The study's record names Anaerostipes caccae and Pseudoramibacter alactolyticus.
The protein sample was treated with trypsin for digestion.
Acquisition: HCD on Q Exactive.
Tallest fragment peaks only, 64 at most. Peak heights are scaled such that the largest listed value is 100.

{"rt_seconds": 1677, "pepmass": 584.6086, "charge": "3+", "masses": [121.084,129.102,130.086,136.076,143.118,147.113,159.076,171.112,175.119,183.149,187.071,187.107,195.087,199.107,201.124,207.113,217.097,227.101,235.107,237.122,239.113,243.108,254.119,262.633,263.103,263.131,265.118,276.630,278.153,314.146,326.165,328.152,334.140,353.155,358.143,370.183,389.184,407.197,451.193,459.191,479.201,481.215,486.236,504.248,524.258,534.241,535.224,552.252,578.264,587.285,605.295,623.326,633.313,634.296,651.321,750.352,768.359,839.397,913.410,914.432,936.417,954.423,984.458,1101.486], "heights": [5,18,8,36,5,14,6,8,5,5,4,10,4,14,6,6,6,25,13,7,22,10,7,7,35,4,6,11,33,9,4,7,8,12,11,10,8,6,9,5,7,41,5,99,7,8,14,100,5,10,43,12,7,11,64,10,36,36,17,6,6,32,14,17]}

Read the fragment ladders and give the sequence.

For precursor m/z 584.6086 and charge 3+: neutral mass 1750.804 Da.

y ions, from the C-terminus, starting at water plus a proton (19.018):
y1 147.113: +128.095 = K
y2 278.153: +131.040 = M
y3 407.197: +129.044 = E
y4 504.248: +97.051 = P
y5 605.295: +101.047 = T
y6 768.359: +163.064 = Y
y7 839.397: +71.038 = A
y8 954.423: +115.026 = D
y9 1101.486: +147.063 = F
Delta mass, final y ion to intact peptide (MH+): 650.33 = residues left unassigned

Series: b; read from: N-terminus; start: a proton (1.007):
b2 239.113: +238.106 = maybe H + T; order not shown
b3 353.155: +114.042 = N
b4 481.215: +128.060 = Q
b5 552.252: +71.037 = A
b6 651.321: +99.069 = V
b8 913.410: +262.089 = maybe D + F, or M + M; order not shown
b9 984.458: +71.048 = A

These steps get as far as {238.106}NQAVFDAYTPEMK, leaving the gaps open.

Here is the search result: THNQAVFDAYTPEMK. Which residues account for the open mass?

- TH: calculated 238.107, observed 238.106
The whole peptide comes to 1750.798 Da, against 1750.804 measured.

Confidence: 0.99
Peak assignments:
* 147.113 = y1
* 278.153 = y2
* 407.197 = y3
* 504.248 = y4
* 605.295 = y5
* 768.359 = y6
* 839.397 = y7
* 954.423 = y8
* 1101.486 = y9
* 239.113 = b2
* 353.155 = b3
* 481.215 = b4
* 552.252 = b5
* 276.630 = b5 2+
* 651.321 = b6
* 326.165 = b6 2+
* 913.410 = b8
* 984.458 = b9
* 129.102 = y1-H2O
* 130.086 = y1-NH3
* 389.184 = y3-H2O
* 486.236 = y4-H2O
* 587.285 = y5-H2O
* 750.352 = y6-H2O
* 936.417 = y8-H2O
* 534.241 = b5-H2O
* 535.224 = b5-NH3
* 633.313 = b6-H2O
* 634.296 = b6-NH3
* 524.258 = a5
* 623.326 = a6
* 143.118 = internal-AV-CO
* 159.076 = internal-DA-CO
* 171.112 = internal-AV
* 187.071 = internal-DA
* 199.107 = internal-TP
* 207.113 = internal-AY-CO
* 227.101 = internal-PE
* 235.107 = internal-AY
* 237.122 = internal-YT-CO
* 243.108 = internal-NQ
* 263.103 = internal-FD
* 265.118 = internal-YT
* 314.146 = internal-NQA
* 328.152 = internal-TPE
* 334.140 = internal-FDA
* 358.143 = internal-PEM
* 459.191 = internal-TPEM
* 136.076 = imm(Y)